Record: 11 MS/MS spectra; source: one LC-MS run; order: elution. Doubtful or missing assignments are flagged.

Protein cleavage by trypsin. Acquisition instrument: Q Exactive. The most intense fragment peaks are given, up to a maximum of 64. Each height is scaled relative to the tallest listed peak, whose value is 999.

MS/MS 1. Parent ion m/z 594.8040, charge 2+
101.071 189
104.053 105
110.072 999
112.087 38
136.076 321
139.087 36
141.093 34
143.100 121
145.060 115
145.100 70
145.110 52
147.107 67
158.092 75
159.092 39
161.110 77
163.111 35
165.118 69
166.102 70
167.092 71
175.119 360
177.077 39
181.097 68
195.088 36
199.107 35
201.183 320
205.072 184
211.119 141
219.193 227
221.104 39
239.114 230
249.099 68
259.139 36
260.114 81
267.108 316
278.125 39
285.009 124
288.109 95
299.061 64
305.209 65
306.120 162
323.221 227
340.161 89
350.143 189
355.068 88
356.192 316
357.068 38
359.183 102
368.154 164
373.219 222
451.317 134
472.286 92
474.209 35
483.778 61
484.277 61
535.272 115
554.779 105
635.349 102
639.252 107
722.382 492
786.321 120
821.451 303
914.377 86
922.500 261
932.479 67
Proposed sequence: no confident match

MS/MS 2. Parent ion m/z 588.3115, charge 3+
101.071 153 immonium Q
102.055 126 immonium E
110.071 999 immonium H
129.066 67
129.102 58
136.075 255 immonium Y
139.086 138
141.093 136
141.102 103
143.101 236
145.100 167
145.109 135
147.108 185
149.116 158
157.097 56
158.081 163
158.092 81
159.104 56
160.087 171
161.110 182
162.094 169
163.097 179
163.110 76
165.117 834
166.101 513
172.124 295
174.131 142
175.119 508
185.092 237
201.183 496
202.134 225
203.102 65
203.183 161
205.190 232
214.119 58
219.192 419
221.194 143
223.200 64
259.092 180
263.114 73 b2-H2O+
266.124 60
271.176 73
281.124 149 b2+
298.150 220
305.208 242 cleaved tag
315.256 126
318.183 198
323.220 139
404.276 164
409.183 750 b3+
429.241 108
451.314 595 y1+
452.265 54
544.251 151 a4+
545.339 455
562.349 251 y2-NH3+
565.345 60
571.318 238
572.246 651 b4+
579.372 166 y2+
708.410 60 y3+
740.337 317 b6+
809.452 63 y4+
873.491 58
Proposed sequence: (+42.01)-THQYPALTTEQK(+304.21)
Reliability: 95%
Modifications: acetylation on the N-terminus and an iTRAQ 8-plex tag on K12

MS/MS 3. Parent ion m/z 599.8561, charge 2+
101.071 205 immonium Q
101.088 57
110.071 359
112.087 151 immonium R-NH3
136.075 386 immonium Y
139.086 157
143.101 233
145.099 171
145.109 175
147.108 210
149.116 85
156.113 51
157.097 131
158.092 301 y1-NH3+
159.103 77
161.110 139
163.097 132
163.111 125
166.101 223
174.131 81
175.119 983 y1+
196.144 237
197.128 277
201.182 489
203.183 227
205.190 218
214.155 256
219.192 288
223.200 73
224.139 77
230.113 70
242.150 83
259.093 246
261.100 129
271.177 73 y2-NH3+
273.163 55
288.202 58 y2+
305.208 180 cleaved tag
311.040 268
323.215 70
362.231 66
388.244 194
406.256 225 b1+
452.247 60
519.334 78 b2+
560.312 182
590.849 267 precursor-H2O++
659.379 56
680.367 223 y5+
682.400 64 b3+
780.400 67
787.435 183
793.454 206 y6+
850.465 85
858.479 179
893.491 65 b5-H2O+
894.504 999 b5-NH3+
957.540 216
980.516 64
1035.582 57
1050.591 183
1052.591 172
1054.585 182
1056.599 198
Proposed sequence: (+304.21)-TLYTQIR
Reliability: 50%
Could also be: another sequence or form (50%)

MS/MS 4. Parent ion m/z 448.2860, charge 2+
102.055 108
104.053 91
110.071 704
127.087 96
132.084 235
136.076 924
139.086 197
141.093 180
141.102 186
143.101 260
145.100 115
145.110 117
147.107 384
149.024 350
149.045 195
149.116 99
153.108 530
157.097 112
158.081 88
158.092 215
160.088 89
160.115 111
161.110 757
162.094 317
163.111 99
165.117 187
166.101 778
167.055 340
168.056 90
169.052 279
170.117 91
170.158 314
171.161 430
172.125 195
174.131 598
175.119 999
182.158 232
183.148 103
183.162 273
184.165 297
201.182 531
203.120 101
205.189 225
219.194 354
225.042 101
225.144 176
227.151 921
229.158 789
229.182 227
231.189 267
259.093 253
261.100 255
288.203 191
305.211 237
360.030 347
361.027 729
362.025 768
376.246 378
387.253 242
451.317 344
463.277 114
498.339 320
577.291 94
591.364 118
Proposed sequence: not identified

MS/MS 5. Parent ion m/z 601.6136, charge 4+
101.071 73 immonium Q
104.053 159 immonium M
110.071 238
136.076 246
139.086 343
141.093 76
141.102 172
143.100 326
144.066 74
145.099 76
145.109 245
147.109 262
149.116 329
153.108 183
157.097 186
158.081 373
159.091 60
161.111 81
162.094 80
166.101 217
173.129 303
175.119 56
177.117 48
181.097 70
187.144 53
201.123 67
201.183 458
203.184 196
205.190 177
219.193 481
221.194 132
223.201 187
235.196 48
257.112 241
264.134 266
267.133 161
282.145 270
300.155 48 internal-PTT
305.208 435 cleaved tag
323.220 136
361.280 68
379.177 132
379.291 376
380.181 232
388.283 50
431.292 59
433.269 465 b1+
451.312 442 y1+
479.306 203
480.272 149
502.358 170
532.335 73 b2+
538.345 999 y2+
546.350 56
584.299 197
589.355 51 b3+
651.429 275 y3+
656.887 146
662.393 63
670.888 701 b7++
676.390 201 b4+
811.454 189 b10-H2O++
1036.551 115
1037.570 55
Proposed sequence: (+304.21)-QVGSMTK(+304.21)PTTIISK(+304.21)
Reliability: 98%
Modifications: an iTRAQ 8-plex tag on the N-terminus, an iTRAQ 8-plex tag on K7 and an iTRAQ 8-plex tag on K14

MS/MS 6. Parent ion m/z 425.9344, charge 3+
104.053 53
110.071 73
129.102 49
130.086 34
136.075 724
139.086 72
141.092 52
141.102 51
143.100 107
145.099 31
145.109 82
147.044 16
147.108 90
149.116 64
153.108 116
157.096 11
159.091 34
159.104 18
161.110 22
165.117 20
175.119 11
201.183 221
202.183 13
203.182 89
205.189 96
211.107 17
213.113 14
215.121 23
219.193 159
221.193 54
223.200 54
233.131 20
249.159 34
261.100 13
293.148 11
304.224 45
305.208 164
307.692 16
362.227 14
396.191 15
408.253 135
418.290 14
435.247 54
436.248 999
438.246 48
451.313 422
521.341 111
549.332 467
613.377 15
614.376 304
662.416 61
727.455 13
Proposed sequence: unassigned

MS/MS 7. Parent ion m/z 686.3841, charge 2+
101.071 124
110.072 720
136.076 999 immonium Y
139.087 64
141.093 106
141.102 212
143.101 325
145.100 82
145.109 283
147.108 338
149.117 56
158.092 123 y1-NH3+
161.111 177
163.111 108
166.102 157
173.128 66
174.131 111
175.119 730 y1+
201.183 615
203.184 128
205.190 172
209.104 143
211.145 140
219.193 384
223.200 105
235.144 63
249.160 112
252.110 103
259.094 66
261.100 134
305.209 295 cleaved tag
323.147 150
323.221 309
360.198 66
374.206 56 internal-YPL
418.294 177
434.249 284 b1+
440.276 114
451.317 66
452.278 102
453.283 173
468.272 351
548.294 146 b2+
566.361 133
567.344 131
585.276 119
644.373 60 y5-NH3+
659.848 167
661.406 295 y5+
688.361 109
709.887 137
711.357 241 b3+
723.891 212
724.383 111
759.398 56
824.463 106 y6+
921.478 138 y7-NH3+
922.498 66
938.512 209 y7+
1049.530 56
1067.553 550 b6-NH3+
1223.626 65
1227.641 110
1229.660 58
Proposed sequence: (+304.21)-ENYPLYIR
Reliability: 45%
Could also be: another sequence or form (55%)

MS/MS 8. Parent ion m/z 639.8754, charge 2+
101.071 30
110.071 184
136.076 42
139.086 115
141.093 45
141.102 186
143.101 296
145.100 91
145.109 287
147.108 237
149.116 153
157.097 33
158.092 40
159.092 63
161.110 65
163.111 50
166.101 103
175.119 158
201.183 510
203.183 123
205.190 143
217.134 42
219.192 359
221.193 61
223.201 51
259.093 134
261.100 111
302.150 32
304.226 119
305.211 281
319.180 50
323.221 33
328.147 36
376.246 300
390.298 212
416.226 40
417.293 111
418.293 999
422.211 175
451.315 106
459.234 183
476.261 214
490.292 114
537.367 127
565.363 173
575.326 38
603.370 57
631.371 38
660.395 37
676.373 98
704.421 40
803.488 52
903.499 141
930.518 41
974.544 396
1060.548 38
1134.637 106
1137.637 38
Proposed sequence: unassigned

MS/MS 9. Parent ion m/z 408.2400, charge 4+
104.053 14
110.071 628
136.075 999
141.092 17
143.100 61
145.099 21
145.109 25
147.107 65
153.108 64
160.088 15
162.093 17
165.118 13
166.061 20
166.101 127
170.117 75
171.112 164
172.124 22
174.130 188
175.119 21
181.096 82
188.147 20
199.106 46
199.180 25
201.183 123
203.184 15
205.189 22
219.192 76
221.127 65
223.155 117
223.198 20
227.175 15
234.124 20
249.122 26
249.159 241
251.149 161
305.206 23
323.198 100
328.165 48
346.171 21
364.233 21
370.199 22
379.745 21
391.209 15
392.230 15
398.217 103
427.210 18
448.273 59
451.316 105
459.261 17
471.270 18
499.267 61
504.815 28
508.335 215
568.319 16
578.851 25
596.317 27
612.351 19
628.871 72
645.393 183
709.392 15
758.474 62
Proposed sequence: no confident match

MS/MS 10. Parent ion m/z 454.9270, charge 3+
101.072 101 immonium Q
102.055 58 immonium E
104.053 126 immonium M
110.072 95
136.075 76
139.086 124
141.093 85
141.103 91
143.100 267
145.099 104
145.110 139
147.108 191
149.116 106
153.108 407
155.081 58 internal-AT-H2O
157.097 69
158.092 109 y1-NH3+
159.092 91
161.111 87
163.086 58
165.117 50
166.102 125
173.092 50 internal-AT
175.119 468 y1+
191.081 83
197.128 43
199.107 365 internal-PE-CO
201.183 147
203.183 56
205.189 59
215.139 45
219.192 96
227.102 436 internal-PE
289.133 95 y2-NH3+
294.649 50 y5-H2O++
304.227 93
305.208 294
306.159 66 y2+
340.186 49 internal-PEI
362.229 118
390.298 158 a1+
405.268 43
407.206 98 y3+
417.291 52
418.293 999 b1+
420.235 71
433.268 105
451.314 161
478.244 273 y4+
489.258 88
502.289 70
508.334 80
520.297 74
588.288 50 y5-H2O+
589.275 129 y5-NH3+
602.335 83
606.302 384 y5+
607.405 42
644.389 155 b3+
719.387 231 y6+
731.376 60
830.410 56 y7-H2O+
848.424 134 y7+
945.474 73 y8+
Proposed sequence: (+304.21)-IPEIQATMR
Reliability: 99%
Modifications: an iTRAQ 8-plex tag on the N-terminus

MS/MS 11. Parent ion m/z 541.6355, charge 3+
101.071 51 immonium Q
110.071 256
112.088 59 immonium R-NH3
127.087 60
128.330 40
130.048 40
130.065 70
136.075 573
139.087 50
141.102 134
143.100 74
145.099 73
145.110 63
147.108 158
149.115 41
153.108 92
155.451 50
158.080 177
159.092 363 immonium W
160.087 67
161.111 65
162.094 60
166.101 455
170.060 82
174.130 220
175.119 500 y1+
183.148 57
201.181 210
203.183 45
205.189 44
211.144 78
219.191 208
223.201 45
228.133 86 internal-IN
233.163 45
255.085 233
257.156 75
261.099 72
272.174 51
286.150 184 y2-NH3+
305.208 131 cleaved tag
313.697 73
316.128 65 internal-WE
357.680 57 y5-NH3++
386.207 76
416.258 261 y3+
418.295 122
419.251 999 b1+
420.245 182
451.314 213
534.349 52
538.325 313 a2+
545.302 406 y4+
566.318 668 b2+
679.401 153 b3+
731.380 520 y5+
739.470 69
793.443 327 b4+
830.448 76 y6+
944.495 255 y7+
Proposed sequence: (+304.21)-NFINVWEIQR
Reliability: 99%
Modifications: an iTRAQ 8-plex tag on the N-terminus